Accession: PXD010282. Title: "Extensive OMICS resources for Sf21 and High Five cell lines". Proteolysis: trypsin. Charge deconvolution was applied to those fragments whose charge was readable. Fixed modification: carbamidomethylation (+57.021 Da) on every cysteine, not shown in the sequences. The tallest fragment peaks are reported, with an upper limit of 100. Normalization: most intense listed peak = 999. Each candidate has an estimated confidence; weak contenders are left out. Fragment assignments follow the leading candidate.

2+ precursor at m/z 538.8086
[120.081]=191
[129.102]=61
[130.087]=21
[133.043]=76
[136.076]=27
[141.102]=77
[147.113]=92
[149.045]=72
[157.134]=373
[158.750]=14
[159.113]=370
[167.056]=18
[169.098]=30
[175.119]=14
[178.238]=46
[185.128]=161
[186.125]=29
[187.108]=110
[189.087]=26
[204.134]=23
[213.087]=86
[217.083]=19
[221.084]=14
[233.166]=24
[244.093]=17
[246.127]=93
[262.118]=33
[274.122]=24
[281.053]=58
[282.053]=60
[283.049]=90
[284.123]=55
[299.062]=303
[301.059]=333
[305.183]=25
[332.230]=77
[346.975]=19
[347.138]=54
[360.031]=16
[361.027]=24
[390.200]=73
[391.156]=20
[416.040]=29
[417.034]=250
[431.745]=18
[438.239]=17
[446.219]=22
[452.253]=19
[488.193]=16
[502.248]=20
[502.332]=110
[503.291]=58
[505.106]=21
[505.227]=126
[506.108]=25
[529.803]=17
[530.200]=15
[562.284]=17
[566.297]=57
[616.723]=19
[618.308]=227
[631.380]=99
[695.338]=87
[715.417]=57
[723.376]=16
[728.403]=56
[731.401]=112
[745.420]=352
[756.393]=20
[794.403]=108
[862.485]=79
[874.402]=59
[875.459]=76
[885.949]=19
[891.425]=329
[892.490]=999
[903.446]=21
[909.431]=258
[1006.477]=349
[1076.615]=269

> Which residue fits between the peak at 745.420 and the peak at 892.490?
The difference is 147.070, which corresponds to phenylalanine (F), residue mass 147.068.

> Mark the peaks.
892.490 is y8; 157.134 is a2; 745.420 is y7; 1076.615 is precursor; 120.081 is immonium F; 185.128 is b2; 502.332 is y5; 631.380 is y6; 147.113 is y1; 332.230 is y3; 875.459 is y8-NH3; 129.102 is y1-H2O; 503.291 is y9^2; 130.087 is y1-NH3; 438.239 is y8-NH3^2; 529.803 is precursor-H2O^2

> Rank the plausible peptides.
ALFNEGIGKK, probability 98%

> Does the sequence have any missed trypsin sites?
Missed after K9; count 1.

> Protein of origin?
LIM domain and actin-binding protein 1 isoform X2 (LOC118280635, A0A9R0DZF3, Spodoptera frugiperda), residues 397 to 406 (other genes whose proteins hold it: 1).